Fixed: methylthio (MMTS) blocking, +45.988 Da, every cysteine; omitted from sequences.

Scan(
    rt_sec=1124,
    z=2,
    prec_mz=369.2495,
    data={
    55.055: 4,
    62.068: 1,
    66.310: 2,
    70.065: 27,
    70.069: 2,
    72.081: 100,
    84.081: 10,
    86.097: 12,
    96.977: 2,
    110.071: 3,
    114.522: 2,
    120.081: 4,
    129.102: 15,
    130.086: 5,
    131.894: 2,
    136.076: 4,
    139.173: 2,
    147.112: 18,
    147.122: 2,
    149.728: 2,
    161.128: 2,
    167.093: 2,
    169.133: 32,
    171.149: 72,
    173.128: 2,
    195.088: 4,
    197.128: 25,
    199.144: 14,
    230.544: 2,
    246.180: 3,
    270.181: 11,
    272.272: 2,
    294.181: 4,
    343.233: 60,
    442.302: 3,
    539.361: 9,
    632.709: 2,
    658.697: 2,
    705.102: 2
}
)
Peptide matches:
* VVPVPVK: 0.99
Calculated mass: 736.4847 Da
Precursor mass error: -0.4 ppm
Bonds covered: 5 of 6
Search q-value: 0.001
Protein: Cuticle protein 8-like (LOC103512186, A0A1S4EF94)
Position in protein: 140-146
Neutral mass: 736.484 Da
Annotated peaks: Imm-P = 70.065; Imm-V = 72.081; Imm-K-NH3 = 84.081; y1-H2O+ = 129.102; y1-NH3+ = 130.086; y1+ = 147.112; int. VP-CO = 169.133; a2+ = 171.149; int. VP = 197.128; b2+ = 199.144; y2+ = 246.180; y5++ = 270.181; int. PVP = 294.181; y3+ = 343.233; y4+ = 442.302

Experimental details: The sample originates from Diaphorina citri. Enzyme used for proteolysis: trypsin. Acquired on Q Exactive.